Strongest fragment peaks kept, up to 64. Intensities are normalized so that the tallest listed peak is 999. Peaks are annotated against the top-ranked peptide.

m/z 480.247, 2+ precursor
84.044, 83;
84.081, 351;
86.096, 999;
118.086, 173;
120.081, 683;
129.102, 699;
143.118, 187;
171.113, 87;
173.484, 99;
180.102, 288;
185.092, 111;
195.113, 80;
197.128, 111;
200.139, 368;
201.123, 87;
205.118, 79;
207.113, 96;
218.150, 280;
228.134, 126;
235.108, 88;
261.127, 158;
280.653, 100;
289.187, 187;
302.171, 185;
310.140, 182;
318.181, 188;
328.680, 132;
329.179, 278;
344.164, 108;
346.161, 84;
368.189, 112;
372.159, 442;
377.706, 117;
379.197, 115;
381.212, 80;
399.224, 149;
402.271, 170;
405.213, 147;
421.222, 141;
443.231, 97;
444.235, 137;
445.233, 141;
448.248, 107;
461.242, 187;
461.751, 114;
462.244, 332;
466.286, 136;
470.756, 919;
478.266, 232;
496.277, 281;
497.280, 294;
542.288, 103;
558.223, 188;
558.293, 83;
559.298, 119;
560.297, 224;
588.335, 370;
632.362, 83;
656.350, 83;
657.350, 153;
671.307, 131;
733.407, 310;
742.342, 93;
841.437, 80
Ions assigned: 218.150: y2 +KA, 289.187: y3 +A, 402.271: y4 +I, 588.335: y6 +GE, 368.189: y7^2+ +M(ox), 372.159: b3 +(pyro)-QLM(ox), 558.223: b5 +GE, 671.307: b6 +I, 742.342: b7 +A, 200.139: y2-18, 201.123: y2-17, 207.113: b2-18, 84.044: a1, 197.128: a2, 344.164: a3, 448.248: precursor-64^2+, 84.081: immonium K-17, 86.096: immonium L/I
Best candidate: (pyro)-QLM(ox)GEIAKA, 99%
PTMs: cyclisation to pyroglutamate on the N-terminus and oxidation on M3
Formula: C41H70N10O14S
Intensity explained: 33%
Bonds covered: 5 of 8
Probably co-isolated: IM(ox)TVPPPSV, charge 2, m/z 478.76; its peaks: 118.086: y1, 205.118: y2, 261.127: b2, 302.171: y3, 399.224: y4, 461.242: b4, 496.277: y5, 558.293: b5

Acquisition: The sample comes from Homo sapiens. Sample details: run type: fraction series; strain: SK-N-MC expressing HLA-A*02:01; material: cells; health: Ewing sarcoma; treatment: interferon gamma; dose: 100 IU/mL; time: 24 h; extract: HLA class I peptides (bb7.2 immunoprecipitation); fraction: 7. Was there a digestion step? No, the peptides were measured without protease treatment. The fragmentation method was HCD, and the measurements were made on Orbitrap Fusion.